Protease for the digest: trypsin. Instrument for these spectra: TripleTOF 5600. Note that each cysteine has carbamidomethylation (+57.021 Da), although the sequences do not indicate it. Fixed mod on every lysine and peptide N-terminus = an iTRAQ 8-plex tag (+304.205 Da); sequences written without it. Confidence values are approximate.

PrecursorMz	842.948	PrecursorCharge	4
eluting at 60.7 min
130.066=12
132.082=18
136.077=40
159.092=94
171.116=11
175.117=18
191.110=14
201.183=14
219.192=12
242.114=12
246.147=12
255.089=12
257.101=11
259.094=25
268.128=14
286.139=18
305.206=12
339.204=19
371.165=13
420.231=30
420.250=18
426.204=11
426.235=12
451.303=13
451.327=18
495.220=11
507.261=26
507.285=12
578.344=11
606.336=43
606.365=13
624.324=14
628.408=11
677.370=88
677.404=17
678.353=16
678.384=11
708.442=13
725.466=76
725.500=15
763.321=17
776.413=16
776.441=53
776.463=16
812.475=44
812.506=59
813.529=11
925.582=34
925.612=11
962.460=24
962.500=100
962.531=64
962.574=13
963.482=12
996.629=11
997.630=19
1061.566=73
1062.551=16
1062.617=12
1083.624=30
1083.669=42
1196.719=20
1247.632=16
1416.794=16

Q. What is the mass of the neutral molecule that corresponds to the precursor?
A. Computed: 3367.763 Da. Method: (m/z − 1.00728) × 4.

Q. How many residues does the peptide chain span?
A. A total of 29 residues.

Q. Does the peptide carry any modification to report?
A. No, none.

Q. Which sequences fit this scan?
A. DSVAVADVWPSTSAFDGYLSALSPLQLVR - 0.99

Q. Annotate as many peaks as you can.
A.
ion	m/z
immonium Y	136.077
immonium W	159.092
y1	175.117
int. VAD	286.139
b1	420.231
int. SPLQ	426.235
b2	507.261
a3	578.344
b3	606.336
y5	628.408
b4	677.370
y6-17	708.442
y6	725.466
b5	776.441
y7	812.506
y8	925.582
b7	962.500
y9	996.629
b8	1061.566
y10	1083.669
y11	1196.719
b9	1247.632
y13	1416.794

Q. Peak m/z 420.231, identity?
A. m/z 420.231 corresponds to b1, i.e. the first residue (D), charge 1+.